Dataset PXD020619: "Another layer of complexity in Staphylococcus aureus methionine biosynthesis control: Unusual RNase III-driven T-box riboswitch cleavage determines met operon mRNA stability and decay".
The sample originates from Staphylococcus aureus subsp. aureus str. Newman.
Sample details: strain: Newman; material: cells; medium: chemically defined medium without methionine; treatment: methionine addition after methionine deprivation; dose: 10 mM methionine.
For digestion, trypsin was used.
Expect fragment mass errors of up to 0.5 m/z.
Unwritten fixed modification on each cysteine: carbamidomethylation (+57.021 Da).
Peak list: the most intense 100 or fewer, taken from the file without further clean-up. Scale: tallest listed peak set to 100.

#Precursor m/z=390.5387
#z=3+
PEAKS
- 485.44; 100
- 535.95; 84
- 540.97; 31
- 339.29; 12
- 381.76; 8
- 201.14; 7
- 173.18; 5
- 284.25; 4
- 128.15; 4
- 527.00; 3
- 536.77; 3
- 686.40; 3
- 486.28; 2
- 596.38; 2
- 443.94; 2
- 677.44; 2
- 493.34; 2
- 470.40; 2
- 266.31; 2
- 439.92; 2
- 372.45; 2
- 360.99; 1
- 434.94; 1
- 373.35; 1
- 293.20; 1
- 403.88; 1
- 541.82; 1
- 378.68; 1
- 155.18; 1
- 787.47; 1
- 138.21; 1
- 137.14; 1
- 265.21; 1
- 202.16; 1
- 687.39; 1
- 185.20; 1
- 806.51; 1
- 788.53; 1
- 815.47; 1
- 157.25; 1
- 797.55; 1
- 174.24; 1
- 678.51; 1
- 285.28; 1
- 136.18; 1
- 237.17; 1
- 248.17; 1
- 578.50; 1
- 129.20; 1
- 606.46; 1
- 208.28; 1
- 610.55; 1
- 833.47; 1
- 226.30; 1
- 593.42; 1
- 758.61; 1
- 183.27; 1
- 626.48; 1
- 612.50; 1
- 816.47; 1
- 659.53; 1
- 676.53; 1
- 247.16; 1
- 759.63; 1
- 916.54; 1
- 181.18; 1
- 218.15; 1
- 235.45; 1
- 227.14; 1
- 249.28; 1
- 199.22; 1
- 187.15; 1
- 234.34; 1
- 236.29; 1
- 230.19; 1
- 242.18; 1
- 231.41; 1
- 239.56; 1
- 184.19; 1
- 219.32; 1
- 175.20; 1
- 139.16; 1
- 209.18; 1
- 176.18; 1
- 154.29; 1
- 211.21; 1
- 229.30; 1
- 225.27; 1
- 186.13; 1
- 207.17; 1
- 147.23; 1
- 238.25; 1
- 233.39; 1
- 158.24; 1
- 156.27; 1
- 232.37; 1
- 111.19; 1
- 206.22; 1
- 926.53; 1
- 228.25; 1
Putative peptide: VTYEAK[Label:13C(6)15N(2)]GEEK[Label:13C(6)15N(2)]
Confidence: 99%
Modified residues: a heavy SILAC label on K6 and a heavy SILAC label on K10
Explained intensity: 70%
Cleavages seen: 4 of 9
Observed mass: 1168.594 Da
Order taken from the database: Y3-E4, A5-E8, E9-K10
Fragment ions: 284.25 y2, 339.29 y6(2+), 485.44 y8(2+), 535.95 y9(2+), 201.14 b2, 527.00 y9-H2O(2+), 173.18 a2